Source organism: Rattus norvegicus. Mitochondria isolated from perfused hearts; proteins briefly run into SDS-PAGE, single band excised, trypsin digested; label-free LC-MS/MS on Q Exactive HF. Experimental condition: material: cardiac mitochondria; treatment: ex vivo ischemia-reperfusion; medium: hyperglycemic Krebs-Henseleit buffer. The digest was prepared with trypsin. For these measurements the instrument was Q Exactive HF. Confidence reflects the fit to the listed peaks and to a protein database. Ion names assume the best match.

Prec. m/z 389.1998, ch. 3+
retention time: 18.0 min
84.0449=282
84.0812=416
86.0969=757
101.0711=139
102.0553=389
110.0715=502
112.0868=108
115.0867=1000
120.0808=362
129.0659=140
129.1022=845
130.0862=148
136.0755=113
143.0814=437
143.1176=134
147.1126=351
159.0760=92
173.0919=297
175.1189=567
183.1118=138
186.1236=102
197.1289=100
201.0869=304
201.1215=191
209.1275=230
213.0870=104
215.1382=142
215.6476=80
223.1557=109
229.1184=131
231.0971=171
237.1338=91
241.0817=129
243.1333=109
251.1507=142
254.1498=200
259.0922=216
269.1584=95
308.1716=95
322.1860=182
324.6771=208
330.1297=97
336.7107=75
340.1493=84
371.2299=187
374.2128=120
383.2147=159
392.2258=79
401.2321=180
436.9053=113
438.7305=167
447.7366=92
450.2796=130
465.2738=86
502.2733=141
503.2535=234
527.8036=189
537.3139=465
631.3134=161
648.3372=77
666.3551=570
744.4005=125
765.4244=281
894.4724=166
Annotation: 84.0449: imm(E-H2O) | 84.0812: imm(K-NH3) | 102.0553: imm(E) | 112.0868: imm(R-NH3) | 115.0867: a2 | 120.0808: imm(F) | 143.0814: b2 | 175.1189: y1 | 269.1584: y4^2+ | 322.1860: y2 | 324.6771: y5-H2O^2+ | 330.1297: internal AEE | 374.2128: y6-H2O^2+ | 383.2147: y6^2+ | 438.7305: y7-H2O^2+ | 447.7366: y7^2+ | 450.2796: y3 | 503.2535: y8-H2O^2+ | 537.3139: y4 | 648.3372: y5-H2O | 666.3551: y5 | 765.4244: y6 | 894.4724: y7
Candidate: AAEEVESKFR [0.99]
Mods: none | Molecular formula: C50H80N14O18 | Calculated mass: 1164.5775 Da | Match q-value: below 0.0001 | Observed mass: 1164.578 Da | Order not shown by the fragments: none